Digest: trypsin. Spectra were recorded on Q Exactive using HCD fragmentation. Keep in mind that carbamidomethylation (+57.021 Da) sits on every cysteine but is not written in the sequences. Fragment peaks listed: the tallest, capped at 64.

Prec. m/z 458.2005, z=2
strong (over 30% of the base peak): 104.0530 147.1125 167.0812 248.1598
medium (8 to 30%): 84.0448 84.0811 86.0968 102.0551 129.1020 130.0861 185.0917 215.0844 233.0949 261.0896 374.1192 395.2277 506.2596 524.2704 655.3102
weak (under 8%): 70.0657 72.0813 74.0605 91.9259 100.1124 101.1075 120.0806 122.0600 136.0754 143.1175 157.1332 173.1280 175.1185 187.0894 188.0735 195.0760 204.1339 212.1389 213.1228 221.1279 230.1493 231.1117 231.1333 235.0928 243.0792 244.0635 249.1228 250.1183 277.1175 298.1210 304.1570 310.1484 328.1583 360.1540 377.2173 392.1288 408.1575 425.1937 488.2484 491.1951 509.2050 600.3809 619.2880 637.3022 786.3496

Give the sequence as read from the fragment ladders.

Charge 2+ and m/z 458.2005 put the neutral mass of the precursor at 914.386 Da.

y-ion series, C-terminus onward, starting at 19.018 (water plus a proton):
y1 147.1125: +128.0947 = K
y2 248.1598: +101.0473 = T
y3 395.2277: +147.0679 = F
y4 524.2704: +129.0427 = E
y5 655.3102: +131.0398 = M
y6 786.3496: +131.0394 = M
Delta mass, final y ion to intact peptide (MH+): 129.04 = E

Beginning at a proton (1.007), read the b ions from the N-terminus:
b2 261.0896: +260.0823 = perhaps E + M (order unknown)
b3 392.1288: +131.0392 = M

With a calculated mass of 914.388 Da, EMMEFTK is the matched peptide.

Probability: 99%
Ion assignments:
147.11 y1
248.16 y2
395.23 y3
524.27 y4
655.31 y5
328.16 y5++
786.35 y6
261.09 b2
392.13 b3
129.10 y1-H2O
130.09 y1-NH3
230.15 y2-H2O
231.13 y2-NH3
377.22 y3-H2O
506.26 y4-H2O
637.30 y5-H2O
243.08 b2-H2O
374.12 b3-H2O
102.06 a1
233.09 a2
221.13 int FT-CO
231.11 int FT-H2O
249.12 int FT
277.12 int EF
408.16 int MEF
509.21 int MEFT
74.06 Imm-T
84.04 Imm-E-H2O
84.08 Imm-K-NH3
101.11 Imm-K
104.05 Imm-M
120.08 Imm-F